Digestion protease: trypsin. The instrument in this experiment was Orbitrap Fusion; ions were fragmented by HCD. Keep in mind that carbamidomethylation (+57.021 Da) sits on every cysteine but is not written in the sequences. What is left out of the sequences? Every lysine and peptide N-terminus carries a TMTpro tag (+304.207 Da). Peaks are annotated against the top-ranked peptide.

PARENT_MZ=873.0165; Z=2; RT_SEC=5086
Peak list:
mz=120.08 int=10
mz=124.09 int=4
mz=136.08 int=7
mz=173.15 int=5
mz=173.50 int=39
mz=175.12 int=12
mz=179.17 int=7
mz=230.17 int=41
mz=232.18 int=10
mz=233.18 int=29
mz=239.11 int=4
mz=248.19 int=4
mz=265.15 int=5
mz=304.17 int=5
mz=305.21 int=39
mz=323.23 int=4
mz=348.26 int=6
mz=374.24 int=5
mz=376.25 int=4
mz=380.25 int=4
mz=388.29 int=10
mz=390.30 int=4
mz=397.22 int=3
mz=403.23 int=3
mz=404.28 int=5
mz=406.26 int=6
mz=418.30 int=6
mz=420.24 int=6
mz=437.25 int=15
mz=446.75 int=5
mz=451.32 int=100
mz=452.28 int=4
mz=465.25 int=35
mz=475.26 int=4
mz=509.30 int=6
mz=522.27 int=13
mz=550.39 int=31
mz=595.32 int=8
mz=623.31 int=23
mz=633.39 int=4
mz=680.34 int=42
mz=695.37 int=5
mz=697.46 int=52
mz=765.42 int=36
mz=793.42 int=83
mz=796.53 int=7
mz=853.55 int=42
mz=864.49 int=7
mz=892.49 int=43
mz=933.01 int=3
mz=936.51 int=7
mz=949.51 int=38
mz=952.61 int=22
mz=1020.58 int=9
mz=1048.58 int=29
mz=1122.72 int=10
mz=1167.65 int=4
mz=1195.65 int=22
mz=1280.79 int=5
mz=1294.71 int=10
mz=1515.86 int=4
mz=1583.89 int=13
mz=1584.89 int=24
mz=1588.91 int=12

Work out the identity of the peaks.
451.32 = y_1, 550.39 = y_2, 697.46 = y_3, 796.53 = y_4, 853.55 = y_5, 952.61 = y_6, 1122.72 = y_8, 1280.79 = y_10, 465.25 = b_1, 522.27 = b_2, 623.31 = b_3, 680.34 = b_4, 793.42 = b_5, 892.49 = b_6, 949.51 = b_7, 1048.58 = b_8, 1195.65 = b_9, 1294.71 = b_10, 437.25 = a_1, 595.32 = a_3, 765.42 = a_5, 864.49 = a_6, 1020.58 = a_8, 1167.65 = a_9, 304.17 = int. GVF, 403.23 = int. VGVF, 120.08 = Imm-F, 305.21 = intact tag

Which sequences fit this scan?
CGTGIVGVFVK (confidence 0.99)

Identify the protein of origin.
PDZ and LIM domain protein 1 (Pdlim1, P52944), residues 261 to 271.